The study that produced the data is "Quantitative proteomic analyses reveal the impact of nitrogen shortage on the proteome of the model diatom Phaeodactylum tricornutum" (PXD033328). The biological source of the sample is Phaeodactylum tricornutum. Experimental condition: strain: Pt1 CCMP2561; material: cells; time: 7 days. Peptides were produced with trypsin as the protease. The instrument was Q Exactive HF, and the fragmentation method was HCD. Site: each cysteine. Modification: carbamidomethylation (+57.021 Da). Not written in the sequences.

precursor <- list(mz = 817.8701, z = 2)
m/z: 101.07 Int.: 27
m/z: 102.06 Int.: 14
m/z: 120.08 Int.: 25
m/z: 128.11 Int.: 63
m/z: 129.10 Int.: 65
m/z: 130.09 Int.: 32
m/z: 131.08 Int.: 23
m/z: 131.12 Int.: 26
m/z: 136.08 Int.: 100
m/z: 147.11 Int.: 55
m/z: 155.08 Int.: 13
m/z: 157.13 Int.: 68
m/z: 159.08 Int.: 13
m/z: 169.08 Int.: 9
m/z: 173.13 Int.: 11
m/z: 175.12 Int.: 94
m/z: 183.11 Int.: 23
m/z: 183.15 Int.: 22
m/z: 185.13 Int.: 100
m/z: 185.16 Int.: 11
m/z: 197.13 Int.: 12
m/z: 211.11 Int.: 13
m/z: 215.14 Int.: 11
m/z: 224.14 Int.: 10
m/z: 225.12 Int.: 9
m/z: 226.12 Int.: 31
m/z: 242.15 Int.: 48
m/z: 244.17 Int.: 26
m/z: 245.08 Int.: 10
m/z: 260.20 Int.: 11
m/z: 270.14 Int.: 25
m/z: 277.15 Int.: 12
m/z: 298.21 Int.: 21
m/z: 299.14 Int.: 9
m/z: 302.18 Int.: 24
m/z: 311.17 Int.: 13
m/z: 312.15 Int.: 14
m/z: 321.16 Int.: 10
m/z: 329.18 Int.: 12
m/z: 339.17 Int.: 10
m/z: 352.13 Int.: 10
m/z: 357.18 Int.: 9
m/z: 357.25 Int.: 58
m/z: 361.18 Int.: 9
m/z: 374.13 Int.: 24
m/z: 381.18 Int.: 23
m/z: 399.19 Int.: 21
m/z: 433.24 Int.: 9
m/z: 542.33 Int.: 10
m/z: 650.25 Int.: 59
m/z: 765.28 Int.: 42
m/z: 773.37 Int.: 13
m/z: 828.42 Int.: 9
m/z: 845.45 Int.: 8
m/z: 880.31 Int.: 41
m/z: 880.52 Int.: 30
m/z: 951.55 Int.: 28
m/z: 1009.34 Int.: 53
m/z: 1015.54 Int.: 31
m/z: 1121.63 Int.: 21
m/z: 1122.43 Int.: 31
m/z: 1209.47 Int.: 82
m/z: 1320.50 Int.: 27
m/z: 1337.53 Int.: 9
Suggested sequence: ALLQSLEDDCEADR, 99%
Modifications: only the fixed ones | Calculated mass: 1633.7254 Da | Precursor error: +0.2 ppm | Intensity explained: 36% | Cleavages seen: 9 of 13 | Taxon: Phaeodactylum tricornutum | Order taken from the database: A1-L2, L6-E7, C10-E11, A12-D13
Explained peaks:
m/z: 101.07 Int.: 27 [immonium Q]
m/z: 102.06 Int.: 14 [immonium E]
m/z: 120.08 Int.: 25 [n/a]
m/z: 128.11 Int.: 63 [n/a]
m/z: 129.10 Int.: 65 [n/a]
m/z: 130.09 Int.: 32 [n/a]
m/z: 131.08 Int.: 23 [n/a]
m/z: 131.12 Int.: 26 [n/a]
m/z: 136.08 Int.: 100 [n/a]
m/z: 147.11 Int.: 55 [n/a]
m/z: 155.08 Int.: 13 [n/a]
m/z: 157.13 Int.: 68 [a2]
m/z: 159.08 Int.: 13 [n/a]
m/z: 169.08 Int.: 9 [n/a]
m/z: 173.13 Int.: 11 [n/a]
m/z: 175.12 Int.: 94 [y1]
m/z: 183.11 Int.: 23 [n/a]
m/z: 183.15 Int.: 22 [n/a]
m/z: 185.13 Int.: 100 [b2]
m/z: 185.16 Int.: 11 [n/a]
m/z: 197.13 Int.: 12 [n/a]
m/z: 211.11 Int.: 13 [n/a]
m/z: 215.14 Int.: 11 [n/a]
m/z: 224.14 Int.: 10 [n/a]
m/z: 225.12 Int.: 9 [n/a]
m/z: 226.12 Int.: 31 [n/a]
m/z: 242.15 Int.: 48 [n/a]
m/z: 244.17 Int.: 26 [n/a]
m/z: 245.08 Int.: 10 [n/a]
m/z: 260.20 Int.: 11 [n/a]
m/z: 270.14 Int.: 25 [n/a]
m/z: 277.15 Int.: 12 [n/a]
m/z: 298.21 Int.: 21 [b3]
m/z: 299.14 Int.: 9 [n/a]
m/z: 302.18 Int.: 24 [n/a]
m/z: 311.17 Int.: 13 [internal-LQS-H2O]
m/z: 312.15 Int.: 14 [n/a]
m/z: 321.16 Int.: 10 [n/a]
m/z: 329.18 Int.: 12 [internal-LQS]
m/z: 339.17 Int.: 10 [n/a]
m/z: 352.13 Int.: 10 [n/a]
m/z: 357.18 Int.: 9 [n/a]
m/z: 357.25 Int.: 58 [n/a]
m/z: 361.18 Int.: 9 [y3]
m/z: 374.13 Int.: 24 [n/a]
m/z: 381.18 Int.: 23 [n/a]
m/z: 399.19 Int.: 21 [n/a]
m/z: 433.24 Int.: 9 [n/a]
m/z: 542.33 Int.: 10 [n/a]
m/z: 650.25 Int.: 59 [y5]
m/z: 765.28 Int.: 42 [y6]
m/z: 773.37 Int.: 13 [n/a]
m/z: 828.42 Int.: 9 [n/a]
m/z: 845.45 Int.: 8 [n/a]
m/z: 880.31 Int.: 41 [y7]
m/z: 880.52 Int.: 30 [n/a]
m/z: 951.55 Int.: 28 [n/a]
m/z: 1009.34 Int.: 53 [n/a]
m/z: 1015.54 Int.: 31 [n/a]
m/z: 1121.63 Int.: 21 [n/a]
m/z: 1122.43 Int.: 31 [y9]
m/z: 1209.47 Int.: 82 [y10]
m/z: 1320.50 Int.: 27 [y11-NH3]
m/z: 1337.53 Int.: 9 [y11]